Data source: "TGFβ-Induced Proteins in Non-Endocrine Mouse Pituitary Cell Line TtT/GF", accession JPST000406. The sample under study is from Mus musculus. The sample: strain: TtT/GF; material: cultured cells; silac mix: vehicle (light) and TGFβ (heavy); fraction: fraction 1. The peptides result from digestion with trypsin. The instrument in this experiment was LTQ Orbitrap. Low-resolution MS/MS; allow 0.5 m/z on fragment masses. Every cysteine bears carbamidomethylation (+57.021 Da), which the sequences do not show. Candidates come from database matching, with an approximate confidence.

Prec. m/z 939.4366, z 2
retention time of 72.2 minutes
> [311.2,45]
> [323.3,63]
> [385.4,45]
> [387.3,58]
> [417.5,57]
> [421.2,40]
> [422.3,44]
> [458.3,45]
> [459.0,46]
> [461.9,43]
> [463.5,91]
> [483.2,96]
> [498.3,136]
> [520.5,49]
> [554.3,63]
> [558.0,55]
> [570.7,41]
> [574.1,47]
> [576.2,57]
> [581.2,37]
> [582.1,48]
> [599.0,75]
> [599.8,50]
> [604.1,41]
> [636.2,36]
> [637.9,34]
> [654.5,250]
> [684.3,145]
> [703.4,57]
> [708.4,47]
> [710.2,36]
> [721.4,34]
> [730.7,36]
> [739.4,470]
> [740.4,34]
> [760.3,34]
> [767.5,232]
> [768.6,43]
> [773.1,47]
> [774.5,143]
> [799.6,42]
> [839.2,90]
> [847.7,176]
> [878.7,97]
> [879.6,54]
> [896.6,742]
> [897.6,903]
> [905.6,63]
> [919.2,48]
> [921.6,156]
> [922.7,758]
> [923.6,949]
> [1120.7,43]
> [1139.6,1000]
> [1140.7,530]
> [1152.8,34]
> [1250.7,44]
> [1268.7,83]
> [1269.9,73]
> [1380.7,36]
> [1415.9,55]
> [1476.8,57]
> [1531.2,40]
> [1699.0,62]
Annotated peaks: y3 at 385.4 | y4 at 498.3 | y6 at 684.3 | y7 at 799.6 | y10 at 1139.6 | y11 at 1268.7 | y12 at 1415.9 | y12++ at 708.4 | y14++ at 847.7 | b4 at 463.5 | b6 at 739.4 | b12 at 1380.7 | y2-NH3 at 311.2 | y11-H2O at 1250.7 | b6-H2O at 721.4 | b13-NH3 at 1476.8 | b6 iso1 at 740.4 | y10 iso1 at 1140.7 | y11 iso1 at 1269.9
Proposed peptide: ALYDFEPENDGELGFR[Label:13C(6)]
Confidence: firm, 99%
Error: +0.6 ppm; Matched intensity: 34%; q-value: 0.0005; Protein's organism: Mus musculus; Measured neutral mass: 1876.859 Da